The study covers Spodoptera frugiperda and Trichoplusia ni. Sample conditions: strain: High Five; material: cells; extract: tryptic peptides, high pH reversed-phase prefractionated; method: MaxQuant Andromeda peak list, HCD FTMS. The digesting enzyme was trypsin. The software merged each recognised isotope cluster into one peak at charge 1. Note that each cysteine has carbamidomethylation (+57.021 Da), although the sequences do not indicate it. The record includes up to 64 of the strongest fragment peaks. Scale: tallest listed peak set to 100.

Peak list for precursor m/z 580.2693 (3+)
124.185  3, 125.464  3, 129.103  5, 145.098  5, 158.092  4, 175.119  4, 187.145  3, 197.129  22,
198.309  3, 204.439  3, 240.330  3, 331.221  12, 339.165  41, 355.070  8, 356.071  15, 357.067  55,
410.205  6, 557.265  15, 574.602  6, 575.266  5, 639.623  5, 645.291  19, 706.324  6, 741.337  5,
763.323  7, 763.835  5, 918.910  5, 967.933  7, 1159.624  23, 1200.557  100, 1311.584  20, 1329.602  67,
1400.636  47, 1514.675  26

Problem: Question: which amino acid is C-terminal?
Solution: Arginine (R).

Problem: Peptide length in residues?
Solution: Residues: 15.

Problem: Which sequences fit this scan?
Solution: (-17.03)-QINAESGAHCELDRR (confident, 99%)

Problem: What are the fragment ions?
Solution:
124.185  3 unknown, 125.464  3 unknown, 129.103  5 unknown, 145.098  5 unknown, 158.092  4 y1-NH3, 175.119  4 y1, 187.145  3 unknown, 197.129  22 a2,
198.309  3 unknown, 204.439  3 unknown, 240.330  3 unknown, 331.221  12 y2, 339.165  41 b3, 355.070  8 unknown, 356.071  15 unknown, 357.067  55 unknown,
410.205  6 b4, 557.265  15 y9 2+, 574.602  6 parent-NH3 3+, 575.266  5 unknown, 639.623  5 unknown, 645.291  19 unknown, 706.324  6 unknown, 741.337  5 unknown,
763.323  7 unknown, 763.835  5 unknown, 918.910  5 unknown, 967.933  7 unknown, 1159.624  23 unknown, 1200.557  100 y10, 1311.584  20 y11-H2O, 1329.602  67 y11,
1400.636  47 y12, 1514.675  26 y13

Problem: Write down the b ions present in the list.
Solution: b3 and b4.

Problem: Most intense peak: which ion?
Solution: The identity of the m/z 1200.557 peak is y10: the last 10 residues (SGAHCELDRR), charge 1+.

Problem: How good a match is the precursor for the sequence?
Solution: The expected m/z is 580.2690, making the error +0.5 ppm.

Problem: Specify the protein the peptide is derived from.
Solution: Far upstream element-binding protein 3 isoform X1 (LOC113494229, A0A7E5VJ04, Trichoplusia ni), residues 439 to 453.